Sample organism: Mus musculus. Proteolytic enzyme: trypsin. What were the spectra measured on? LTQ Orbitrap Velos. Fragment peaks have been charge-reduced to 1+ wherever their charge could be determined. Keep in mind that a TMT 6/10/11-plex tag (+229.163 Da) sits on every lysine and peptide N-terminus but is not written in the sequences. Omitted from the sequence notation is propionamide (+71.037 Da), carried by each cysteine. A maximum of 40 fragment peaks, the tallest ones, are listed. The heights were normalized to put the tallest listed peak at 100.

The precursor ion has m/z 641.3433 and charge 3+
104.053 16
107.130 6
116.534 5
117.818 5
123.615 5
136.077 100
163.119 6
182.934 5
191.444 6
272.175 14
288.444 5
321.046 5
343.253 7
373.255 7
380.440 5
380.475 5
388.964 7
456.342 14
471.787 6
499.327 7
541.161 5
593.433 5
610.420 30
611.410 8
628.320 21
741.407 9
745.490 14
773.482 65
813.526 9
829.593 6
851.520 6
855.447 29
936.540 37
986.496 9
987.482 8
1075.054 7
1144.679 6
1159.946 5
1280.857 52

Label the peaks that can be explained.
y2 +PR: 272.175
y5 +NQN: 628.320
y6 +L: 741.407
y7 +N: 855.447
y8 +M: 986.496
b1 +L: 343.253
b2 +L: 456.342
b4 +PG: 610.420
b5 +Y: 773.482
b6 +Y: 936.540
a5: 745.490
imm M: 104.053
imm Y: 136.077

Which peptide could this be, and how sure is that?
LLPGYYMNLNQNPR
Certainty: high, 99%

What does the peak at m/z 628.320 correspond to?
The signal at m/z 628.320 corresponds to y5, namely the last 5 residues (NQNPR), charge 1+.

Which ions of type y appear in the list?
y2, y5, y6, y7 and y8.

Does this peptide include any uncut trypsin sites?
The peptide contains none.

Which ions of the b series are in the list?
b1, b2, b4, b5 and b6.